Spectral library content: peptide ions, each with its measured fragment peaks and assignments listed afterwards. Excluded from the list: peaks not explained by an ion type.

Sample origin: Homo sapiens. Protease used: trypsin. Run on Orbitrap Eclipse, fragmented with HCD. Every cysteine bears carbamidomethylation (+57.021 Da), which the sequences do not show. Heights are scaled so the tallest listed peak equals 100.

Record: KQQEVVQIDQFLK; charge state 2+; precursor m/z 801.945
[1474.813, 15] "y12"; [1457.767, 14] "y12-NH3"; [1346.724, 47] "y11"; [1343.693, 11] "b11"; [1329.708, 22] "y11-NH3"; [1218.677, 28] "y10";
[1196.620, 24] "b10"; [1089.628, 35] "y9"; [1068.572, 26] "b9"; [990.558, 62] "y8"; [891.493, 31] "y7"; [874.469, 10] "y7-NH3";
[840.456, 19] "b7"; [793.934, 14] "precursor-NH3^2 M+1"; [793.431, 12] "precursor-NH3^2"; [792.936, 10] "precursor-H2O^2"; [763.439, 18] "y6"; [728.893, 19] "b12^2";
[712.396, 24] "b6"; [672.358, 10] "b11^2"; [650.353, 27] "y5"; [613.326, 32] "b5"; [535.325, 21] "y4"; [518.293, 11] "y4-NH3";
[517.312, 11] "y4-H2O"; [514.258, 9] "b4"; [456.247, 10] "internal QEVV"; [407.264, 17] "y3"; [385.216, 13] "b3"; [260.196, 26] "y2";
[257.159, 13] "b2"; [257.123, 9] "internal QQ"; [244.092, 9] "internal DQ"; [240.134, 27] "b2-NH3"; [239.150, 16] "b2-H2O"; [147.113, 30] "y1";
[130.086, 11] "y1-NH3"; [129.102, 100] "y1-H2O"; [120.081, 17] "F immonium"
Confidence in the match: near certain, 99%

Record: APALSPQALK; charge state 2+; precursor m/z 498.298
[827.497, 100] "y8"; [756.456, 76] "y7"; [643.374, 84] "y6"; [556.346, 46] "y5"; [462.779, 69] "y9^2"; [240.135, 23] "b3";
[169.097, 77] "b2"; [147.113, 31] "y1"; [141.102, 56] "a2"; [129.103, 46] "y1-H2O"
Confidence in the match: near certain, 99%